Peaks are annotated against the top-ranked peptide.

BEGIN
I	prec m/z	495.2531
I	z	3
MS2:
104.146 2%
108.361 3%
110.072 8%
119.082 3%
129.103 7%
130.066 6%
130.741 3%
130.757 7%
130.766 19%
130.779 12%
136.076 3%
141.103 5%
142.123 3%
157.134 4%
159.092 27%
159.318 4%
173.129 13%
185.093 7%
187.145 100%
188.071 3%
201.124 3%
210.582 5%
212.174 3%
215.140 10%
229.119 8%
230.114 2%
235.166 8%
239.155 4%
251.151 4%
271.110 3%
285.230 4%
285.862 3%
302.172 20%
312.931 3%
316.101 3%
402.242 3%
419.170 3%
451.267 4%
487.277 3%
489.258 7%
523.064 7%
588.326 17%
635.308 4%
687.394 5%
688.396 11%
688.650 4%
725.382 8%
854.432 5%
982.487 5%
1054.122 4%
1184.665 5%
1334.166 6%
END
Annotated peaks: Imm-H at 110.072; Imm-W at 159.092; a2 at 187.145; b2 at 215.140; int TQ at 230.114; y3 at 489.258; y4 at 588.326; y9++ at 635.308; y5 at 725.382; y6 at 854.432; y7 at 982.487
Candidates:
1. TLWTQEHVRQW: 0.99
Modifications: none; Elemental formula: C68H98N20O18; Calculated mass: 1482.7368 Da; Precursor error: +0.5 ppm; Share of listed intensity explained: 46%; Bond coverage: 6 of 10; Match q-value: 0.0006; From protein: Friend leukemia integration 1 transcription factor (FLI1, Q01543); Position in protein: 131-141; Organism: Homo sapiens

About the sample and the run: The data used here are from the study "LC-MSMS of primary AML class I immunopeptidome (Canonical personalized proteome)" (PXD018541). Source organism: Homo sapiens. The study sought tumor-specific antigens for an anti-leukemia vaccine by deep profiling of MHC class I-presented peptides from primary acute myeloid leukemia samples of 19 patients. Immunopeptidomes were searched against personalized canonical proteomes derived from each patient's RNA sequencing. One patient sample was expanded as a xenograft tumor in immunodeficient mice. Sample conditions: material: leukemic blasts; clinical group: acute myeloid leukemia; extract: MHC class I peptides. Prep note: protease digestion skipped. Measured on Q Exactive HF.